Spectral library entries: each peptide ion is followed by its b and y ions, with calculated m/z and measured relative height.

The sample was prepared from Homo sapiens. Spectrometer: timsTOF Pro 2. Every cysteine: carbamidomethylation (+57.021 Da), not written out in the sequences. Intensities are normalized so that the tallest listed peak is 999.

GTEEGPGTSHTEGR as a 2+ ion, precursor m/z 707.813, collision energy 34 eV
361.183 791 y3
462.231 812 y4
474.183 937 b5
599.290 500 y5
628.257 479 b7
686.322 958 y6
729.305 937 b8
787.369 208 y7
844.391 937 y8
941.444 812 y9
998.465 999 y10
1054.444 895 b11

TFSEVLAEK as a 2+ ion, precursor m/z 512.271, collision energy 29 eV
249.123 333 b2
276.155 320 y2
336.155 421 b3
347.193 308 y3
460.277 496 y4
465.198 132 b4
559.345 534 y5
564.266 232 b5
688.388 207 y6
748.388 402 b7
775.420 999 y7
922.488 214 y8

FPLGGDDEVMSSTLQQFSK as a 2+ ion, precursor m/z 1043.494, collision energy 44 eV
509.272 574 y4
587.282 978 b6
637.330 276 y5
750.414 829 y6
831.352 999 b8
851.462 489 y7
930.420 595 b9
938.494 872 y8
1156.567 255 y10

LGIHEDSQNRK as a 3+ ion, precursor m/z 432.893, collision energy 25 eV
303.214 111 y2
316.677 84 y5^2
374.191 176 y6^2
417.257 117 y3
421.256 108 b4
438.712 210 y7^2
440.712 86 b8^2
507.242 999 y8^2
545.315 47 y4
550.298 41 b5
563.784 92 y9^2
575.784 113 b10^2
592.294 629 y10^2
632.347 279 y5
665.325 147 b6
747.374 180 y6
752.357 63 b7
876.417 244 y7
880.416 23 b8
1013.476 50 y8

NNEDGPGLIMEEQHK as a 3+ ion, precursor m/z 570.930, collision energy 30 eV
229.093 425 b2
284.172 340 y2
358.136 305 b3
401.182 425 y6^2
412.230 390 y3
457.724 354 y7^2
473.163 92 b4
514.266 354 y8^2
530.184 71 b5
541.273 319 y4
542.776 298 y9^2
591.303 354 y10^2
619.814 999 y11^2
670.315 482 y5
677.327 347 y12^2
684.258 78 b7
741.848 170 y13^2
797.342 248 b8
798.870 269 y14^2
801.356 460 y6
914.440 283 y7
1027.524 354 y8
1084.546 163 y9

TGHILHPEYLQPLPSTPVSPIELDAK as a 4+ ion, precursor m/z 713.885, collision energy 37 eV
218.150 123 y2
296.135 272 b3
333.177 94 y3
378.711 213 b7^2
393.224 251 y7^2
409.219 187 b4
436.740 225 y8^2
443.233 289 b8^2
446.261 111 y4
522.303 174 b5
524.764 132 b9^2
534.800 208 y10^2
575.304 276 y5
581.306 400 b10^2
585.324 268 y11^2
645.336 999 b11^2
659.362 319 b6
677.367 157 y13^2
688.388 183 y6
693.862 268 b12^2
750.404 255 b13^2
756.415 174 b7
785.440 225 y7
872.472 400 y8
885.458 94 b8
971.541 94 y9
1048.521 149 b9
1068.594 221 y10
1139.615 64 b21^2
1161.605 225 b10
1289.664 102 b11
1353.711 166 b25^2
1353.726 111 y13

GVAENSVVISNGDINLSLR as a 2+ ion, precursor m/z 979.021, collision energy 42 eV
288.203 707 y2
357.177 184 b4
375.235 999 y3
471.220 784 b5
488.319 676 y4
558.252 738 b6
602.362 784 y5
657.320 584 b7
715.446 661 y6
756.389 938 b8
869.473 338 b9
887.495 707 y8
956.505 338 b10
1001.537 415 y9
1088.569 968 y10
1201.654 353 y11

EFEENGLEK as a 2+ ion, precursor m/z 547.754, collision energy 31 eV
276.155 256 y2
277.118 186 b2
389.239 134 y3
406.161 290 b3
446.261 134 y4
560.304 616 y5
689.346 999 y6
818.389 854 y7

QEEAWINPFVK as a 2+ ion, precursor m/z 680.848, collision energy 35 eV
246.181 725 y2
258.108 999 b2
387.151 684 b3
458.188 684 b4
490.302 725 y4
604.345 821 y5
644.267 575 b5
717.429 643 y6
871.394 575 b7
903.509 137 y7
968.447 588 b8
974.546 301 y8
1103.588 150 y9
1232.631 465 y10

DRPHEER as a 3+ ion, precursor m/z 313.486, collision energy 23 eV
253.627 379 b4^2
272.135 278 b2
285.635 172 y4^2
304.162 737 y2
334.162 282 y5^2
369.188 313 b3
412.212 242 y6^2
433.204 999 y3
506.247 252 b4
570.263 525 y4
667.316 111 y5

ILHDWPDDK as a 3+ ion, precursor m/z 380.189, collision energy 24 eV
262.140 559 y2
377.167 629 y3
456.696 450 y7^2
474.219 999 y4
479.261 380 b4
513.238 729 y8^2
660.299 290 y5
665.341 270 b5
775.326 370 y6

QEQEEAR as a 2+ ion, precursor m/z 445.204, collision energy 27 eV
246.156 92 y2
258.108 391 b2
375.199 325 y3
386.167 366 b3
504.241 999 y4
632.300 358 y5

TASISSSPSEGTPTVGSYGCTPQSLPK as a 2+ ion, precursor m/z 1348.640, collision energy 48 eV
244.166 999 y2
260.124 482 b3
357.250 655 y3
373.208 190 b4
444.282 362 y4
460.240 190 b5
547.272 689 b6
572.340 413 y5
634.304 775 b7
669.393 413 y6
770.441 379 y7
818.389 482 b9
947.432 827 b10
987.493 620 y9
1105.501 465 b12
1150.556 379 y10
1294.610 396 y12
1591.778 396 y15

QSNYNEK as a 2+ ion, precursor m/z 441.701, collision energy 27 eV
276.155 856 y2
390.198 918 y3
553.262 918 y4
667.305 999 y5
736.290 836 b6
754.337 693 y6